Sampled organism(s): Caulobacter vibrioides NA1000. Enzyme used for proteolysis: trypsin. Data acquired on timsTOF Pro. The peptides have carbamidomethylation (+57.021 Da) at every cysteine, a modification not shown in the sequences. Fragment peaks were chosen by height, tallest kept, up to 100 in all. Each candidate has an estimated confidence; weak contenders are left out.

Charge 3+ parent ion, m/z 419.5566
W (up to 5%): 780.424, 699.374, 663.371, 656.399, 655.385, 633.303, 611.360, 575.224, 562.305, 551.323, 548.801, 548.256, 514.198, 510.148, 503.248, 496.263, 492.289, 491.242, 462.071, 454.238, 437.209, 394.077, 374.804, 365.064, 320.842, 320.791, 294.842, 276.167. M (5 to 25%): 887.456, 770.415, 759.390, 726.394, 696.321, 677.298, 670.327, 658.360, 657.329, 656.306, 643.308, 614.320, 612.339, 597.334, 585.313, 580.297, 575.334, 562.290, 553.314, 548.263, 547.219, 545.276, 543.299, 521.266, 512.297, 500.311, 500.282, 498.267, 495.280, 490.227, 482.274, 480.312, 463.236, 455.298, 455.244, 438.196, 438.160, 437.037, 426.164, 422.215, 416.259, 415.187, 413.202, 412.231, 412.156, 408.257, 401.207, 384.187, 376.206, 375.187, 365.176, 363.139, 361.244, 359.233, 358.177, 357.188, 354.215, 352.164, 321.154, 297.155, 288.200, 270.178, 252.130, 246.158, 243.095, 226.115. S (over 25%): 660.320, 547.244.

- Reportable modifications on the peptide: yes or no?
  No, nothing to report.

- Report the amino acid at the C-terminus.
  Arginine, i.e. R.

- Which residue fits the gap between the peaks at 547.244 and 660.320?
  Measured gap 113.076 versus residue mass 113.084: a match to leucine or isoleucine (L/I).

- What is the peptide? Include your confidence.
  NGKPTVLGDEAR (prob. 99%)

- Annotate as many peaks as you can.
  - y2, 246.16
- int. VLG, 270.18
- y3-H2O, 357.19
- y3-NH3, 358.18
- y8-NH3++, 422.22
- y4, 490.23
- b5, 498.27
- y10++, 543.30
- y5, 547.24
- b6-NH3, 580.30
- b6, 597.33
- y6-NH3, 643.31
- y6, 660.32
- y7, 759.39